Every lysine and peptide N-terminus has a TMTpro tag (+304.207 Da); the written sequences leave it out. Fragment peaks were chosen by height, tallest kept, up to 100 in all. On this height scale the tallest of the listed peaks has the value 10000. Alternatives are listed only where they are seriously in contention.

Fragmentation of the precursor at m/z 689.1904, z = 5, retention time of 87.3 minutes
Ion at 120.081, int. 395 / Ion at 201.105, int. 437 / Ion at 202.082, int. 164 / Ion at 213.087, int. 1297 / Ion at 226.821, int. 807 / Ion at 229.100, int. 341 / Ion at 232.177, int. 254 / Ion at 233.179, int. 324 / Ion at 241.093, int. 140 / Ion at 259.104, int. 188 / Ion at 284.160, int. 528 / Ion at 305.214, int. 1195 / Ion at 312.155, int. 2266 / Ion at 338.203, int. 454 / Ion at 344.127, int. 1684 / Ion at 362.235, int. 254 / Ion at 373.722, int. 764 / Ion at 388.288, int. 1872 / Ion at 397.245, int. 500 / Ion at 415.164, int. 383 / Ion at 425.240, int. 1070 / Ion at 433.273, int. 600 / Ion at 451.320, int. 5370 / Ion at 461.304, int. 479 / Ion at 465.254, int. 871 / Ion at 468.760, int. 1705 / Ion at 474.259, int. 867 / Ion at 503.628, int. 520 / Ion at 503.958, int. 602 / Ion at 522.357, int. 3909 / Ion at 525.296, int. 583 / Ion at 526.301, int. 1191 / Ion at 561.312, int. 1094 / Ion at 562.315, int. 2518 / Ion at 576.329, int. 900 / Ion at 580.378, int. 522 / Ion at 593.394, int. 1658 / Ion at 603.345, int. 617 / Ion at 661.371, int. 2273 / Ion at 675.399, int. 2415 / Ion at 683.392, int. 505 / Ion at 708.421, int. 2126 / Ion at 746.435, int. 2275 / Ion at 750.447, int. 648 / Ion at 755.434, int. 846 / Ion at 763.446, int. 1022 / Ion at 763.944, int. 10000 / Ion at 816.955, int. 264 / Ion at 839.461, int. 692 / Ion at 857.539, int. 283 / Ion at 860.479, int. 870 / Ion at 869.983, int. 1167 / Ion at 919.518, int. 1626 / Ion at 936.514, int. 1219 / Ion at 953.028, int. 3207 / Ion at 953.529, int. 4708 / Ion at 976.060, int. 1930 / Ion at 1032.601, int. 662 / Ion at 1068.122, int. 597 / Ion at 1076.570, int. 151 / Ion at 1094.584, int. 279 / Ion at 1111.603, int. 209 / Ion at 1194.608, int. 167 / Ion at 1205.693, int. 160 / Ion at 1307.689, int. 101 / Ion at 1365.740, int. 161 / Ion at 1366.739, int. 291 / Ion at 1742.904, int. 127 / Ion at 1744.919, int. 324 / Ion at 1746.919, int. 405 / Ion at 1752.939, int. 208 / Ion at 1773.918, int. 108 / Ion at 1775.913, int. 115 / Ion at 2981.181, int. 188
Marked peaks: y1 451.32; y2 522.36; y3 593.39; y4 708.42; y5 839.46; y6 936.51; y6++ 468.76; y10 1194.61; y11 1307.69; b1 362.24; b2 433.27; b3 562.32; b4 675.40; b5 746.44; b6 860.48; b8 1094.58; b9++ 763.94; b11++ 869.98; b12++ 919.52; b13++ 976.06; b14++ 1032.60; b15++ 1068.12; b8-H2O 1076.57; b9-NH3++ 755.43; PM-CO internal 201.11; NS internal 202.08; PD internal 213.09; PM internal 229.10; GGGS internal 259.10; PDV internal 312.16; PMD internal 344.13; PMDA internal 415.16; PDVI internal 425.24; FK internal 580.38; Imm-F 120.08; cleaved tag 305.21
Match: GAELANSFKPDVIIALGGGSPMDAAK
How sure: high
Could also be: none found
Chemical formula: C135[13C]21H256N32[15N]6O45S
Precursor mass error: -0.1 ppm
Share of listed intensity explained: 65%
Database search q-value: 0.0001
Neutral mass: 3440.916 Da
Order not shown by the fragments: S7-F8, P10-D11, G17-S20

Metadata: The digesting enzyme was trypsin. The instrument used was Orbitrap Fusion Lumos.